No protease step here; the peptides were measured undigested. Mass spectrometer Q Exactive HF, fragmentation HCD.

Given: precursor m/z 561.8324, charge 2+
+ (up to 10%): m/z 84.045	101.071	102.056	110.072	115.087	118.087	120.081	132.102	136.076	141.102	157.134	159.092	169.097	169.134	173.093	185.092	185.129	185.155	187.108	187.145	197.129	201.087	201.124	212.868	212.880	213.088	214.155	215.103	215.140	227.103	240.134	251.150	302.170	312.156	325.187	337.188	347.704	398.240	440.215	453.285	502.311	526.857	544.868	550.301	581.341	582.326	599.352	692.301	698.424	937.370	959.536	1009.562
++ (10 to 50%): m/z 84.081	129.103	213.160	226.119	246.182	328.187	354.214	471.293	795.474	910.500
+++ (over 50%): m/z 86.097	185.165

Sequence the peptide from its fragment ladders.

A precursor at m/z 561.8324 with charge 2+ means a neutral mass of 1121.650 Da.

Here is the y series, read from the C-terminus and starting from water plus a proton (19.018):
y1 118.087: +99.069 = V
y2 246.182: +128.095 = K
y4 471.293: +225.111 = a gap that could be P + Q
y5 599.352: +128.059 = Q
y6 698.424: +99.072 = V
y7 795.474: +97.050 = P
y8 910.500: +115.026 = D
y9 1009.562: +99.062 = V
From the last y ion up to MH+: 113.10 = L/I

b-ion ladder, read starting at the N-terminus, from a single proton (1.007):
b2 213.160: +212.153 = a gap that could be L/I + V
b3 328.187: +115.027 = D

From these steps alone: LVDPVQ[225.111 Da]KV. L is written for L/I.

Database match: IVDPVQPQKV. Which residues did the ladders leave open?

The gap of 225.111 is PQ, calculated 225.111.
Whole peptide: calculated 1121.644 Da, measured 1121.650.

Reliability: 99%
Fragment assignments: 118.087 is y1, 246.182 is y2, 471.293 is y4, 599.352 is y5, 698.424 is y6, 795.474 is y7, 398.240 is y7(2+), 910.500 is y8, 1009.562 is y9, 213.160 is b2, 328.187 is b3, 453.285 is y4-H2O, 582.326 is y5-NH3, 185.165 is a2, 169.134 is int(PV-CO), 185.092 is int(DP-CO), 187.108 is int(VD-CO), 197.129 is int(PV), 213.088 is int(DP), 215.103 is int(VD), 226.119 is int(QP), 312.156 is int(VDP), 325.187 is int(PVQ), 354.214 is int(PQK), 440.215 is int(DPVQ), 550.301 is int(PVQPQ), 84.045 is immonium Q-NH3, 84.081 is immonium K-NH3, 86.097 is immonium L/I, 101.071 is immonium Q